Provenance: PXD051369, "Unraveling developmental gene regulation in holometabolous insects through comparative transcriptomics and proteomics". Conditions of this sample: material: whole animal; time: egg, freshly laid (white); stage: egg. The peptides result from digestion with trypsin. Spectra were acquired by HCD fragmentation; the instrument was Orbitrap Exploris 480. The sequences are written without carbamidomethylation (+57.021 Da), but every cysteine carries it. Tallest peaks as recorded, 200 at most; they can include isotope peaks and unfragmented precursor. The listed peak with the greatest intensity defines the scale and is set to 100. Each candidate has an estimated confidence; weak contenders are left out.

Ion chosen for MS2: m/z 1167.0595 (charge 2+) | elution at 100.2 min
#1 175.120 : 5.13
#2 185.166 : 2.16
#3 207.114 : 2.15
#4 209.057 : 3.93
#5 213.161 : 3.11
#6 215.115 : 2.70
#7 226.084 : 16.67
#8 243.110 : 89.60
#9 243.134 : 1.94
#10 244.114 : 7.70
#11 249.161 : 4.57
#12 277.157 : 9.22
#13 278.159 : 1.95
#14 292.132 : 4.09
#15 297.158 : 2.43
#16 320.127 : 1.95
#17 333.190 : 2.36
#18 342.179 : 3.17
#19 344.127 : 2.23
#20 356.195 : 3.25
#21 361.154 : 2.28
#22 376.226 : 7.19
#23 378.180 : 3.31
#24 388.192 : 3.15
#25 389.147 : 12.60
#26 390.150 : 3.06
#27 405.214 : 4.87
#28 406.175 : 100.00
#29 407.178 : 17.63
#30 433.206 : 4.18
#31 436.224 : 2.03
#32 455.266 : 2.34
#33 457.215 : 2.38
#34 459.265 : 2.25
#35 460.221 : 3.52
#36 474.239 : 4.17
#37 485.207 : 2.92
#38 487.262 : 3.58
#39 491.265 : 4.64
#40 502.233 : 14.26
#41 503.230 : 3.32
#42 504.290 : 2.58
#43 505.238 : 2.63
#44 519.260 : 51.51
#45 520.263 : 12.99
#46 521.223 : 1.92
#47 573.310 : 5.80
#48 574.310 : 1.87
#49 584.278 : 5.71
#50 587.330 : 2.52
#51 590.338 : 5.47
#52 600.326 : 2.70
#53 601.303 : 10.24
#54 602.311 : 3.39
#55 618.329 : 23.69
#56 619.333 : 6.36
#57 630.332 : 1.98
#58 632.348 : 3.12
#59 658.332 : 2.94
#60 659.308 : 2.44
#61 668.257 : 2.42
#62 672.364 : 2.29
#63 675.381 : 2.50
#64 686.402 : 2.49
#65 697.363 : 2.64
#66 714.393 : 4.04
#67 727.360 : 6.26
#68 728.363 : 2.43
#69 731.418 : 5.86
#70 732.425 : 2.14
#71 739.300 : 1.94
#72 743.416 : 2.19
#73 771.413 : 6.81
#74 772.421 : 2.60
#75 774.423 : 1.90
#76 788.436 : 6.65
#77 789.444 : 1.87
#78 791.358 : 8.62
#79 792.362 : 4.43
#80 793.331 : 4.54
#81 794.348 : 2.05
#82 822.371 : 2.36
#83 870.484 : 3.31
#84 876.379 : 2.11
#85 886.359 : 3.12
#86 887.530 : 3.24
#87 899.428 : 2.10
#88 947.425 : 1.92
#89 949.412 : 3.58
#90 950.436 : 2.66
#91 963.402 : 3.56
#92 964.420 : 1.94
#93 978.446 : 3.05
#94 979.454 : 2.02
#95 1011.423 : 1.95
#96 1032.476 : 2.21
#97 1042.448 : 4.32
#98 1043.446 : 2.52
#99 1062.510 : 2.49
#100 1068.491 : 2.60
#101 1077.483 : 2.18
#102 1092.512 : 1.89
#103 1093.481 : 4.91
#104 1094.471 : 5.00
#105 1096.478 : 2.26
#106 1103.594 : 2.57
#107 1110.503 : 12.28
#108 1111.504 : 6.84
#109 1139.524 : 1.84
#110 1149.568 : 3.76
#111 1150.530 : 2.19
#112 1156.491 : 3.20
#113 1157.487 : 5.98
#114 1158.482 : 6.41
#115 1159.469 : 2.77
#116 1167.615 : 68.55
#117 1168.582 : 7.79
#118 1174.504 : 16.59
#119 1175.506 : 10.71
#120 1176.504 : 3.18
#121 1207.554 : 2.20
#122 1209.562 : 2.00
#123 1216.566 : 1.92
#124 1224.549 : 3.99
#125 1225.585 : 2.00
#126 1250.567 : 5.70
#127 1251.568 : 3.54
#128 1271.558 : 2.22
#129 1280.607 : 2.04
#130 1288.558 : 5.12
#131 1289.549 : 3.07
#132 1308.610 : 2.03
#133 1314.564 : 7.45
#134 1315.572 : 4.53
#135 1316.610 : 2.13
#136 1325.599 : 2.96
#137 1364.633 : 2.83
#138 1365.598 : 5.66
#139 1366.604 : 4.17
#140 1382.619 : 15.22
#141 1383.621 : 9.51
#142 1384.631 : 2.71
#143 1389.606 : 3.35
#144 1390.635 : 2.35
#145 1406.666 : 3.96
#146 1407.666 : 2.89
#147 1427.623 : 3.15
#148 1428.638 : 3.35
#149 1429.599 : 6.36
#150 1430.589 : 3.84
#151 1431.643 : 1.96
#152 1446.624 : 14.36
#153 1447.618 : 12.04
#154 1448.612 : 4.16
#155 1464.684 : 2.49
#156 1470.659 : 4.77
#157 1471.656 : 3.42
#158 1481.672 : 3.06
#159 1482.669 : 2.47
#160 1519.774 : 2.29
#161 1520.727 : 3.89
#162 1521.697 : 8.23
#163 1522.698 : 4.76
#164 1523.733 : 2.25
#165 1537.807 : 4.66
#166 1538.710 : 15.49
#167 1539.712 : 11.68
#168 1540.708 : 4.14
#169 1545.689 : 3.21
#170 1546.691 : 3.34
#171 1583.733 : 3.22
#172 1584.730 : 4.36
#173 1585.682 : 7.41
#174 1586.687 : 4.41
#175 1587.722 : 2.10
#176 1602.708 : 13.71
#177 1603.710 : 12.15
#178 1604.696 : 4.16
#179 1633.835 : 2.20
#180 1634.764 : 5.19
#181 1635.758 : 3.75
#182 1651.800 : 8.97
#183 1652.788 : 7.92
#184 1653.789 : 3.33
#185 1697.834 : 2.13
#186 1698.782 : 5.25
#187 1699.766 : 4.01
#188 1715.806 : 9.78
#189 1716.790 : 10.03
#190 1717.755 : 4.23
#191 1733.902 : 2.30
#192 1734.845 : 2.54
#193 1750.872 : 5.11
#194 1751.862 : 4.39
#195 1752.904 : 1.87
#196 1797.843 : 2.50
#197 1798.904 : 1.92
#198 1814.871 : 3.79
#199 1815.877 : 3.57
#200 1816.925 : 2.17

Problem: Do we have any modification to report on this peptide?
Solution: Yes, this peptide has oxidation on M17.

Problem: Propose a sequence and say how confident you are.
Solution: NQYLVLGVGTNPNGDHM(+15.99)AFGVN [probable, 90%]; NQYLVLGVGTNPNGDH(+15.99)MAFGVN [outside chance, 5%]
Localization is not certain.

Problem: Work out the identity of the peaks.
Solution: 436.224 = y4; 791.358 = y7; 963.402 = y9; 1174.504 = y11; 1288.558 = y12; 1389.606 = y13; 1446.624 = y14; 1545.689 = y15; 1602.708 = y16; 1715.806 = y17; 1814.871 = y18; 243.110 = b2; 406.175 = b3; 519.260 = b4; 618.329 = b5; 731.418 = b6; 788.436 = b7; 727.360 = y7-CH4SO; 1110.503 = y11-CH4SO; 1156.491 = y11-H2O; 1157.487 = y11-NH3; 1224.549 = y12-CH4SO; 1325.599 = y13-CH4SO; 1382.619 = y14-CH4SO; 1429.599 = y14-NH3; 1538.710 = y16-CH4SO; 1585.682 = y16-NH3; 1651.800 = y17-CH4SO; 1698.782 = y17-NH3; 1750.872 = y18-CH4SO; 1797.843 = y18-NH3; 899.428 = y18-NH3++; 226.084 = b2-NH3; 389.147 = b3-NH3; 502.233 = b4-NH3; 600.326 = b5-H2O; 601.303 = b5-NH3; 714.393 = b6-NH3; 771.413 = b7-NH3; 870.484 = b8-NH3; 1092.512 = b21-NH3++; 215.115 = a2; 378.180 = a3; 491.265 = a4; 590.338 = a5; 185.166 = internal LV-CO; 213.161 = internal LV; 249.161 = internal YL-CO; 277.157 = internal YL; 292.132 = internal QY; 376.226 = internal YLV; 405.214 = internal QYL; 244.114 = b2 M+1; 278.159 = internal YL M+1; 390.150 = b3-NH3 M+1; 407.178 = b3 M+1; 520.263 = b4 M+1; 602.311 = b5-NH3 M+1; 619.333 = b5 M+1; 728.363 = y7-CH4SO M+1; 732.425 = b6 M+1; 772.421 = b7-NH3 M+1; 789.444 = b7 M+1; 792.362 = y7 M+1; 1111.504 = y11-CH4SO M+1; 1158.482 = y11-NH3 M+1; 1175.506 = y11 M+1; 1176.504 = y11 M+2; 1383.621 = y14-CH4SO M+1; 1384.631 = y14-CH4SO M+2; 1447.618 = y14 M+1; 1448.612 = y14 M+2; 1539.712 = y16-CH4SO M+1; 1540.708 = y16-CH4SO M+2; 1546.691 = y15 M+1; 1586.687 = y16-NH3 M+1; 1603.710 = y16 M+1; 1751.862 = y18-CH4SO M+1; 1815.877 = y18 M+1

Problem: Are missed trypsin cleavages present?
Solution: Count: 0.

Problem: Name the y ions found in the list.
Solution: y4, y7, y9, y11, y12, y13, y14, y15, y16, y17 and y18.